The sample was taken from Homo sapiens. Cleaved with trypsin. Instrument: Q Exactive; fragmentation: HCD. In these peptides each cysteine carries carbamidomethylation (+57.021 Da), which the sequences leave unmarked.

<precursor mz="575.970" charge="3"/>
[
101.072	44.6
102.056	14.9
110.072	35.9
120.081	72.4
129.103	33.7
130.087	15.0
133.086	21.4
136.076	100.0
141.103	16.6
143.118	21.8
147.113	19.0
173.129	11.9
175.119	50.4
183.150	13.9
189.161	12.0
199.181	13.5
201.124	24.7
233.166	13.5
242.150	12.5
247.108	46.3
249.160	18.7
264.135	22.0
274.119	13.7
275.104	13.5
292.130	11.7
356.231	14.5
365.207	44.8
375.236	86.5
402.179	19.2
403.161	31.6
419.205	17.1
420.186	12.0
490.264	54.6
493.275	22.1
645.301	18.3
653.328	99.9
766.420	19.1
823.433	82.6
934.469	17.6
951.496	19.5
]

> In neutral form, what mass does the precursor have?
Computed: 1724.888 Da. Method: (m/z − 1.00728) × 3.

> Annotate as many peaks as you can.
- y1 +R, 175.119
- y3 +SL, 375.236
- y4 +D, 490.264
- y5 +Y, 653.328
- y7 +GL, 823.433
- y8 +Q, 951.496
- b2 +QY, 292.130
- b3 +Q, 420.186
- y8-NH3, 934.469
- b2-H2O, 274.119
- b2-NH3, 275.104
- b3-H2O, 402.179
- b3-NH3, 403.161
- b4-NH3, 645.301
- a1, 101.072
- a2, 264.135
- internal SL-CO, 173.129
- internal SL, 201.124
- internal LQ, 242.150
- internal K[GG]L, 356.231
- imm. Y, 136.076

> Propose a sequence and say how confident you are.
1. QYQK[GG]LQGLYDSLR, probability 0.99

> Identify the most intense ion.
The ion observed at m/z 136.076 is imm. Y. It represents the immonium ion of tyrosine.